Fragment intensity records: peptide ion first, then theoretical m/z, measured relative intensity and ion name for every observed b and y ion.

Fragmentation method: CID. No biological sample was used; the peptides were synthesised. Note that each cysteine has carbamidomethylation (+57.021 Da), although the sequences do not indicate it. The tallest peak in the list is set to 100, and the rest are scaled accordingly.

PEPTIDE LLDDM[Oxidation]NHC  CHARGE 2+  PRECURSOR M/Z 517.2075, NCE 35
179.048, 2 (y1) / 227.175, 21 (b2) /
316.107, 2 (y2) / 342.202, 6 (b3) /
404.123, 5 (y6^2) / 428.187, 2 (b7^2) /
430.150, 4 (y3) / 457.229, 5 (b4) /
460.665, 11 (y7^2) / 577.186, 6 (y4) /
604.265, 1 (b5) / 692.213, 10 (y5) /
807.240, 100 (y6) / 855.367, 4 (b7) /
920.324, 5 (y7)

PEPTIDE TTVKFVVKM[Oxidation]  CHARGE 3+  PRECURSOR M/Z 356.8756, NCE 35
203.103, 13 (b2) / 246.646, 2 (y4^2) /
294.148, 5 (y2) / 320.180, 5 (y5^2) /
338.705, 4 (b6^2) / 384.228, 2 (y6^2) /
393.217, 16 (y3) / 433.762, 100 (y7^2) /
484.286, 25 (y8^2) / 492.285, 4 (y4) /
639.353, 4 (y5)

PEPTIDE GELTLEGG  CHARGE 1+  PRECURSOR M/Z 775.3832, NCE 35
262.103, 2 (y3) / 300.155, 4 (b3) /
375.187, 10 (y4) / 401.203, 12 (b4) /
476.235, 5 (y5) / 514.287, 55 (b5) /
589.319, 14 (y6) / 643.330, 100 (b6) /
700.351, 61 (b7) / 718.362, 6 (y7)

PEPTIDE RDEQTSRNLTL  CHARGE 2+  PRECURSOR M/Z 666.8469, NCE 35
233.150, 4 (y2) / 272.135, 23 (b2) /
346.234, 5 (y3) / 352.208, 3 (y6^2) /
359.162, 1 (b6^2) / 401.178, 14 (b3) /
402.732, 1 (y7^2) / 437.212, 18 (b7^2) /
460.277, 3 (y4) / 494.234, 21 (b8^2) /
529.237, 10 (b4) / 531.283, 4 (y9^2) /
550.776, 28 (b9^2) / 588.796, 4 (y10^2) /
601.300, 100 (b10^2) / 616.378, 12 (y5) /
630.284, 14 (b5) / 703.410, 6 (y6) /
717.316, 4 (b6) / 804.457, 6 (y7) /
873.417, 3 (b7) / 932.516, 24 (y8) /
1061.559, 35 (y9) / 1100.544, 1 (b9) /
1176.585, 10 (y10)

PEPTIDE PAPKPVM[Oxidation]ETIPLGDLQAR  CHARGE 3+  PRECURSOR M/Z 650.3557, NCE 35
394.245, 3 (b4) / 433.726, 2 (b8^2) /
435.246, 72 (y8^2) / 484.250, 15 (b9^2) /
487.299, 3 (y4) / 491.298, 4 (b5) /
540.792, 47 (b10^2) / 589.318, 3 (b11^2) /
590.366, 2 (b6) / 602.326, 3 (y5) /
606.833, 1 (y11^2) / 659.347, 13 (y6) /
674.371, 2 (b13^2) / 731.884, 1 (b14^2) /
772.431, 3 (y7) / 852.455, 2 (b16^2) /
869.484, 100 (y8) / 890.985, 9 (y16^2) /
967.492, 3 (b9) / 982.568, 2 (y9) /
1080.576, 26 (b10)